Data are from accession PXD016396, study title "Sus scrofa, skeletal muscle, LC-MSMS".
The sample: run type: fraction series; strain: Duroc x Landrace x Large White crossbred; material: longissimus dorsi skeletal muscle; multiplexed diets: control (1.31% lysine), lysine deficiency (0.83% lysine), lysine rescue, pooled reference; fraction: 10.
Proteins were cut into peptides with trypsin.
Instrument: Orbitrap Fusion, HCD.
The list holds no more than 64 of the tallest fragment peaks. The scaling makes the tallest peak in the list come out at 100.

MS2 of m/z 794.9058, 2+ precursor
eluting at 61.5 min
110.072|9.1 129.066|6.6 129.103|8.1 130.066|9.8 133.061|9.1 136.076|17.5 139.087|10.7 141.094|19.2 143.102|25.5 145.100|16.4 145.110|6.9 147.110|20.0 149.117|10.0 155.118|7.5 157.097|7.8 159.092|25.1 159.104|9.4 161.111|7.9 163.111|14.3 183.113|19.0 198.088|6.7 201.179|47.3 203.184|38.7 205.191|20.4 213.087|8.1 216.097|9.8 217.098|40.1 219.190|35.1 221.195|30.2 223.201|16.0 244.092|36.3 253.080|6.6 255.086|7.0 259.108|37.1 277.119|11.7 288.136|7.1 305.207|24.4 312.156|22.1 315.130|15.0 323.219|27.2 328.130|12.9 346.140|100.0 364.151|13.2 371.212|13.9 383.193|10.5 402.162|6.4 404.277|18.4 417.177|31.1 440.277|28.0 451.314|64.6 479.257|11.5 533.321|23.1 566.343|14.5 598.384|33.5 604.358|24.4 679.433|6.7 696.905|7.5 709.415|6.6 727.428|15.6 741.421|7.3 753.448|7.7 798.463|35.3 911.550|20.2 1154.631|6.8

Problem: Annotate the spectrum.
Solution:
346.140: b3-H2O
451.314: y1
259.108: b2-H2O
798.463: y4
598.384: y2
417.177: b4-H2O
911.550: y5
727.428: y3
315.130: int ADQ
364.151: b3
277.119: b2
1154.631: y7
709.415: y3-H2O
402.162: int SADQ

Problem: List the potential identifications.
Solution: (+42.01)-SFSADQIAEFK(+304.21) (99%)